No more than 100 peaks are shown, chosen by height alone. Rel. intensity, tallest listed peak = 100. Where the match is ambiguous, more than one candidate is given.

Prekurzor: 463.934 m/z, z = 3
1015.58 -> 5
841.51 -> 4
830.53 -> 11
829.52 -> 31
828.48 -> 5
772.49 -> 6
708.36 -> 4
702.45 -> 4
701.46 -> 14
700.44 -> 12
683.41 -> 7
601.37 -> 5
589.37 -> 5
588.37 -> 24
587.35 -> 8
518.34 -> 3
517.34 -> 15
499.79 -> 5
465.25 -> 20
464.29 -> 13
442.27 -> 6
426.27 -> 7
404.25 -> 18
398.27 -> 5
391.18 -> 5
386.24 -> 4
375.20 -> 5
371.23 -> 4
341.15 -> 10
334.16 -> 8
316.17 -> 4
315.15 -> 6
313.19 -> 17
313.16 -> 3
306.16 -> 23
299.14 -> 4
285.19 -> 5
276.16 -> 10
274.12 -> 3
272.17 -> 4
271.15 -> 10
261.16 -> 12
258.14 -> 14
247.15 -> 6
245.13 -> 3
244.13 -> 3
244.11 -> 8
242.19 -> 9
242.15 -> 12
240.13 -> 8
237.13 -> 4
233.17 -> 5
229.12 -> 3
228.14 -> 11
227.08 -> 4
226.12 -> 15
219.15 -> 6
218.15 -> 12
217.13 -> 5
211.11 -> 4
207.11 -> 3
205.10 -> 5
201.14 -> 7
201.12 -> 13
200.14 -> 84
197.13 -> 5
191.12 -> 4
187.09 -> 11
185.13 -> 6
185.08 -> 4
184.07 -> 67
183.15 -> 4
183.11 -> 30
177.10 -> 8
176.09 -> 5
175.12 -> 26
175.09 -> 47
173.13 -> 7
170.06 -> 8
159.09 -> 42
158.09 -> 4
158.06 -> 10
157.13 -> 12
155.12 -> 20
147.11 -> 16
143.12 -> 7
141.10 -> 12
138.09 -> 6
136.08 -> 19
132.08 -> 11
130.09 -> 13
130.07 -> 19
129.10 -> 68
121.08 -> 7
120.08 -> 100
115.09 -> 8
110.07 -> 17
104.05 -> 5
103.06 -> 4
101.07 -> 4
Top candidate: NLFWGALALKEK (high, 99%)
PTMs: none
Elemental formula: C67H104N16O16
Share of listed intensity explained: 47%
Source protein: Acyl-CoA synthetase (NCU04380, Q7RZ92)
Taxon: Neurospora crassa
Fragment annotation: 120.08 = imm F, 121.08 = imm F+i, 129.10 = y1-H2O, 130.07 = y2-NH3²⁺, 130.09 = y1-NH3, 147.11 = y1, 159.09 = imm W, 200.14 = a2, 201.14 = a2+i, 211.11 = b2-NH3, 228.14 = b2, 242.15 = GAL internal, 258.14 = y2-H2O, 276.16 = y2, 313.19 = GALA internal, 315.15 = WGA internal, 371.23 = LKE internal, 375.20 = b3, 386.24 = y3-H2O, 391.18 = FWG internal, 404.25 = y3, 442.27 = ALKE internal, 499.79 = y9-NH3²⁺, 517.34 = y4, 518.34 = y4+i, 588.37 = y5, 589.37 = y5+i, 701.46 = y6, 772.49 = y7, 829.52 = y8, 830.53 = y8+i, 1015.58 = y9

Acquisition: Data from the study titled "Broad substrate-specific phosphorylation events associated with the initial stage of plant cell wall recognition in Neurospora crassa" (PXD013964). Biological source: Neurospora crassa. Experimental condition: strain: FGSC 2489; genotype: wild type; medium: Vogel's salts, pre-grown on 2% sucrose; treatment: D-xylose; dose: 2 mM; time: 2 minute. Proteins were subjected to digestion with trypsin. The instrument used was Q Exactive.